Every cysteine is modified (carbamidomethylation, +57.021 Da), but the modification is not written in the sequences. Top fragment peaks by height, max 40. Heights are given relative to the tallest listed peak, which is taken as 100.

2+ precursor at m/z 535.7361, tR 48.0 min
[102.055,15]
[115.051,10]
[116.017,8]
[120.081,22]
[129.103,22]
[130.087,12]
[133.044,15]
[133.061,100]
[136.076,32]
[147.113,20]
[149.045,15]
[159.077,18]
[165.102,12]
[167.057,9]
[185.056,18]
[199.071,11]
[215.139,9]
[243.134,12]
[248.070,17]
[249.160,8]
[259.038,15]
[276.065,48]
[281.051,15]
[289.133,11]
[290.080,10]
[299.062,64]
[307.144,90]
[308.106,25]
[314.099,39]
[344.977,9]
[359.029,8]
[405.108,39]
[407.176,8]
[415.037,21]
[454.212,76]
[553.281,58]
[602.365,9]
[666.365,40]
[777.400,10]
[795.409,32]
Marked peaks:
- 102.055: immonium E
- 120.081: immonium F
- 129.103: y1-H2O
- 130.087: y1-NH3
- 133.044: immonium C(cam)
- 147.113: y1
- 215.139: int EI-CO
- 243.134: int EI
- 248.070: a2
- 276.065: b2
- 289.133: y2-H2O
- 290.080: int CE
- 307.144: y2
- 308.106: int FC
- 405.108: b3
- 407.176: int VFC
- 454.212: y3
- 553.281: y4
- 666.365: y5
- 777.400: y6-H2O
- 795.409: y6
Proposed peptides: {"DCEIVFCK": 0.99}
Matched intensity: 58%
Cleavages seen: 6 of 7
Species: Clostridioides difficile
Neutral mass: 1069.458 Da
Residues the ladder does not order: D1-C2

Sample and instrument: The sample was sourced from Clostridioides difficile 630. Recorded for this sample: strain: 630; material: spores; extract: total spore proteins, urea 8 M. The protease used was trypsin. Run on Q Exactive HF, fragmented with HCD.